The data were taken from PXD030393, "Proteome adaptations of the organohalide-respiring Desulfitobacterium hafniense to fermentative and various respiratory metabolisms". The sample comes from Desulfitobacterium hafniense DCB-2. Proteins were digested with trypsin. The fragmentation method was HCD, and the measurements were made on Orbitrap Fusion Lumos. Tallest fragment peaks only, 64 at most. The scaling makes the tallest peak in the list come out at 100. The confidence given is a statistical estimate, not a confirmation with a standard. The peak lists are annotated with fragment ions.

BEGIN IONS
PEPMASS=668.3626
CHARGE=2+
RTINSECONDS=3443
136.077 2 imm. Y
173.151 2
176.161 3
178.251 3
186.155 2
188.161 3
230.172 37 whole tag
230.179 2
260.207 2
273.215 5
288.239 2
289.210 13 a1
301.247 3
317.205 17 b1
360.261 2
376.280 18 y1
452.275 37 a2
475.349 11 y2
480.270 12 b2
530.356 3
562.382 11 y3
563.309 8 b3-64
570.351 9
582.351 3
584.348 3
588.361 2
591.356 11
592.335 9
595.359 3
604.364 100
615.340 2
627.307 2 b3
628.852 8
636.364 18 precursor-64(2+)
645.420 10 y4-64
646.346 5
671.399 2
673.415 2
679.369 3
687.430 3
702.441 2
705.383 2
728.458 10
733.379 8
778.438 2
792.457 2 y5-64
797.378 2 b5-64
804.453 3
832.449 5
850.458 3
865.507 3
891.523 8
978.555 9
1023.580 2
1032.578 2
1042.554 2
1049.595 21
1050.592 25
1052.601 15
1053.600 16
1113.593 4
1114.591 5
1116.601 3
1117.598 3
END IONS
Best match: (tmt)-SYM(ox)M(ox)SVK(tmt)
Probability: 99%
Precursor error: +9.5 ppm | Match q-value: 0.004 | Protein: Nucleotide-binding protein Dhaf_4722 (Dhaf_4722, B8FYW5) | Species: Desulfitobacterium hafniense | Measured neutral mass: 1334.711 Da | Residues the ladder does not order: none